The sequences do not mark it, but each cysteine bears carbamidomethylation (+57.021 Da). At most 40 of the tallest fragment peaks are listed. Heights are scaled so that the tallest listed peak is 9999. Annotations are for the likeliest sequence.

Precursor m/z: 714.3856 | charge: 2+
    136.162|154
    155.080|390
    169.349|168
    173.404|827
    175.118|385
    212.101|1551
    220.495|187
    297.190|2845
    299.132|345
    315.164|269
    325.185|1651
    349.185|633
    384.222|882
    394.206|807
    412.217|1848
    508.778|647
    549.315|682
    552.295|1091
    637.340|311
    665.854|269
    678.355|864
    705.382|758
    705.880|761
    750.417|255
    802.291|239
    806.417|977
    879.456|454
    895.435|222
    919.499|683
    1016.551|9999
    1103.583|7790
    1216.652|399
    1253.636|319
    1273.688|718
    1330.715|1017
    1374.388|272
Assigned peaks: 175.118 y1 | 549.315 y4 | 678.355 y5 | 806.417 y6 | 919.499 y7 | 1016.551 y8 | 508.778 y8²⁺ | 1103.583 y9 | 552.295 y9²⁺ | 1216.652 y10 | 1273.688 y11 | 637.340 y11²⁺ | 1330.715 y12 | 665.854 y12²⁺ | 155.080 b2 | 212.101 b3 | 325.185 b4 | 412.217 b5 | 750.417 b8 | 879.456 b9 | 1253.636 b12 | 394.206 b5-H2O | 297.190 a4 | 384.222 a5 | 705.382 precursor-H2O²⁺ | 705.880 precursor-NH3²⁺ | 315.164 GGIS internal
Leading candidate: PGGISPLQEFQVR
Match confidence: 0.99
Mods: none; Monoisotopic mass: 1426.7569 Da; Precursor mass error: -0.2 ppm; Explained intensity: 93%; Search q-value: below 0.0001; Protein match: Trigger factor (tig, A0A0D8FY46); Taxon: Ferrimicrobium acidiphilum; Neutral mass: 1426.757 Da

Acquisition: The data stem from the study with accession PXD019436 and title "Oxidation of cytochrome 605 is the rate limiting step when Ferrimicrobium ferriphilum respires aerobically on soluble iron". Sample source (organism): Ferrimicrobium acidiphilum DSM 19497. Recorded for this sample: strain: DSM 19497; material: cells. The proteins were cleaved with trypsin. MS2 spectra: HCD, acquired on Orbitrap Fusion.